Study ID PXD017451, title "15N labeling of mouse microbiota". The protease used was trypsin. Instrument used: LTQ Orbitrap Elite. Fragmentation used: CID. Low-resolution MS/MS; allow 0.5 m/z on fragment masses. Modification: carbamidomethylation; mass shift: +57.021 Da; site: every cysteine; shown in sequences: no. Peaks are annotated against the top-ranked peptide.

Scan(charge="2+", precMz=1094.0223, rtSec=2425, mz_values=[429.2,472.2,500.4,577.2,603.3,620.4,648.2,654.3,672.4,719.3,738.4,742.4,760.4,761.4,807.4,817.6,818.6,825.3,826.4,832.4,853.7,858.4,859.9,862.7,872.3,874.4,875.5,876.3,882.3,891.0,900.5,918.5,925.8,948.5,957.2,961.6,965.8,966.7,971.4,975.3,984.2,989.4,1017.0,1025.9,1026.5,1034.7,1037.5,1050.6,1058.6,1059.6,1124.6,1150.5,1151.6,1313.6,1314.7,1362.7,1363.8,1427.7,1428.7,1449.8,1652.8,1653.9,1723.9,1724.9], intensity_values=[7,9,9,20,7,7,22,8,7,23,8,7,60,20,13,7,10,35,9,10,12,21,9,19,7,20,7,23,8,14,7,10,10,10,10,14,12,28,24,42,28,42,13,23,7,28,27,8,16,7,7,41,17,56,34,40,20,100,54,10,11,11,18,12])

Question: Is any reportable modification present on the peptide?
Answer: The answer is no.

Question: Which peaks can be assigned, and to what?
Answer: 760.4 (y8); 874.4 (y9); 1037.5 (y10); 1150.5 (y11); 1362.7 (y13); 1449.8 (y14); 738.4 (b7); 825.3 (b8); 1313.6 (b12); 1427.7 (b13); 1652.8 (b15); 1723.9 (b16); 891.0 (b17++); 984.2 (b19++); 1034.7 (b20++); 742.4 (y8-H2O); 807.4 (b8-H2O); 761.4 (y8 iso1); 826.4 (b8 iso1); 875.5 (y9 iso1); 1151.6 (y11 iso1); 1314.7 (b12 iso1); 1363.8 (y13 iso1); 1428.7 (b13 iso1); 1653.9 (b15 iso1); 1724.9 (b16 iso1)

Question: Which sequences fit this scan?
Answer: HNIGQTSSPDIYNPQAGSVTT
Estimated probability: 0.99
Close rivals: none found